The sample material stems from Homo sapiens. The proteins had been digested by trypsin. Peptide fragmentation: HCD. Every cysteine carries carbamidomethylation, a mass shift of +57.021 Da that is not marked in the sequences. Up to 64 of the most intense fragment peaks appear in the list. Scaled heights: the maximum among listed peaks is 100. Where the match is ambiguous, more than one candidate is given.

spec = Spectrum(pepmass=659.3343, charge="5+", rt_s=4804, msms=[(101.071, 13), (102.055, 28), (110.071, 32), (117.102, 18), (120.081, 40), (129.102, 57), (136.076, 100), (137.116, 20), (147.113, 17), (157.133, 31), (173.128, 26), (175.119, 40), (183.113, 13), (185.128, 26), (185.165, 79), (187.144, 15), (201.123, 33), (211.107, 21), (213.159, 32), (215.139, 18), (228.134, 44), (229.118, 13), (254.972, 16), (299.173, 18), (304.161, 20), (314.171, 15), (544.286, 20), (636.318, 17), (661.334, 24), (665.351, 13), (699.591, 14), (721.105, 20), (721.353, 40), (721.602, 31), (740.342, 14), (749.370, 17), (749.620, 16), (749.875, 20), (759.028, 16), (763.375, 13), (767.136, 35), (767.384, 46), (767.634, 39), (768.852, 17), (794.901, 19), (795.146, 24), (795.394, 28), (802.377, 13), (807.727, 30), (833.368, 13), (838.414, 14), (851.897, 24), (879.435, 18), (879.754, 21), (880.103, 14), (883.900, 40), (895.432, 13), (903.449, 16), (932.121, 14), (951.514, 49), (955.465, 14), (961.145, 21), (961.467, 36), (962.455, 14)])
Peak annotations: 175.12 is y1 +R, 304.16 is y2 +E, 807.73 is y19^3, 879.44 is y21^3 +SK, 932.12 is y23^3 +SA, 961.15 is y24^3 +S, 228.13 is b2 +VQ, 299.17 is b3 +A, 721.35 is b20^3, 211.11 is b2-NH3, 101.07 is imm(Q), 102.06 is imm(E), 120.08 is imm(F)
Possible identities:
1. VQALSSASKFEAELKAEQDERKREEEER - 90%
Mods: none | Molecular formula: C137H226N42O52 | Calculated monoisotopic mass: 3291.6331 Da | Precursor error: +0.6 ppm | Share of listed intensity explained: 21% | Source protein: EF-hand domain-containing protein D1 (EFHD1, Q9BUP0) | Location: 196-223 | Species: Homo sapiens | Order taken from the database: V1-Q2, S6-A7, S8-K9, F10-E20, R21-E26